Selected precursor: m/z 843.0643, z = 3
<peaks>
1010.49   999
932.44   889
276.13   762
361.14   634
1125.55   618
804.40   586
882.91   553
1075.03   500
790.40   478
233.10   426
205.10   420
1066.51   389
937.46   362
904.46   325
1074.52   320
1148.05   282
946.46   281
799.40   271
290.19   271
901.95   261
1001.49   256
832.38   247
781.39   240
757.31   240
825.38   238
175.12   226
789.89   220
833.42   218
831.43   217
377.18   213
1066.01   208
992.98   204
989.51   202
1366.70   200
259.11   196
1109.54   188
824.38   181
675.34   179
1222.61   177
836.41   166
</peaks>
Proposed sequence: TMFQGVVTSDDVEEGKPSPQGYR (confidence 90%)
Modifications: none | Calculated monoisotopic mass: 2526.1697 Da | Precursor mass error: +0.6 ppm | Cleavages seen: 8 of 22 | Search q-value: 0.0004 | Order taken from the database: T1-M2, G5-V6, S9-K16, P17-Y22
Fragment matches:
175.12	y1
205.10	a2
233.10	b2
276.13	int(FQ)
804.40	y7
832.38	y15++
882.91	y16++
932.44	y17++
1010.49	y19++
1066.01	y20-NH3++
1066.51	y20-NH3++ isotope
1074.52	y20++
1075.03	y20++ isotope
1148.05	y21++

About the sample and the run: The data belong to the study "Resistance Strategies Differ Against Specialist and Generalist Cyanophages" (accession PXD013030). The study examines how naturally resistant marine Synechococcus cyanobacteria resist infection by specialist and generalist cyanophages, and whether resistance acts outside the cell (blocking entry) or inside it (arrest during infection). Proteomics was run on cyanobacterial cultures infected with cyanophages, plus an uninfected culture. Recorded for this sample: organism: Synechococcus; treatment: cyanophage infection. enzyme=trypsin. Run on Q Exactive, fragmented with HCD.